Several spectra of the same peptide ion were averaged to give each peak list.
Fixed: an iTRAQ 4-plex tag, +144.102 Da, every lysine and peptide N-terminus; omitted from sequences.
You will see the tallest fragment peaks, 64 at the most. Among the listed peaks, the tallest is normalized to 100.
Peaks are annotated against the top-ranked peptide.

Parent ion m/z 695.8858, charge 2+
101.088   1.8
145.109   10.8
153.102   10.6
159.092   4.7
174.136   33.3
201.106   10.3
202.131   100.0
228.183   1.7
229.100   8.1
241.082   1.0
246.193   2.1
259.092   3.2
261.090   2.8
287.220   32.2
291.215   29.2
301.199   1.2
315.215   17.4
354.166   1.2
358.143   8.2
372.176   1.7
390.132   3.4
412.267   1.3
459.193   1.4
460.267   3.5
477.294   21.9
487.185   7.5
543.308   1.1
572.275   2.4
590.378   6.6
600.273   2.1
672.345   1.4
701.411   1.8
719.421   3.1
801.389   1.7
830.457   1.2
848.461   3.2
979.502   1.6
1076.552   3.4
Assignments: 291.215 -> y(1), 477.294 -> y(2), 590.378 -> y(3), 719.421 -> y(4), 848.461 -> y(5), 979.502 -> y(6), 1076.552 -> y(7), 202.131 -> b(1), 315.215 -> b(2), 412.267 -> b(3), 543.308 -> b(4), 672.345 -> b(5), 801.389 -> b(6), 460.267 -> y(2)-NH3, 701.411 -> y(4)-H2O, 830.457 -> y(5)-H2O, 174.136 -> a(1), 287.220 -> a(2), 201.106 -> int. PM-CO, 229.100 -> int. PM, 241.082 -> int. EE-H2O, 259.092 -> int. EE, 261.090 -> int. ME, 354.166 -> int. EEL-H2O, 358.143 -> int. PME, 372.176 -> int. EEL, 390.132 -> int. MEE, 487.185 -> int. PMEE, 600.273 -> int. PMEEL, 159.092 -> imm. W, 145.109 -> cleaved tag
Candidate: GIPMEELWK (confident)
Mods: only the fixed ones
Formula: C59[13C]6H103N13[15N]2O16S
Calculated mass: 1389.7570 Da
Explained intensity: 94%
Cleavages seen: 8 of 8
Species: Arabidopsis thaliana
Order taken from the database: none

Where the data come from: Taxonomy: Arabidopsis thaliana. The fragmentation method was HCD.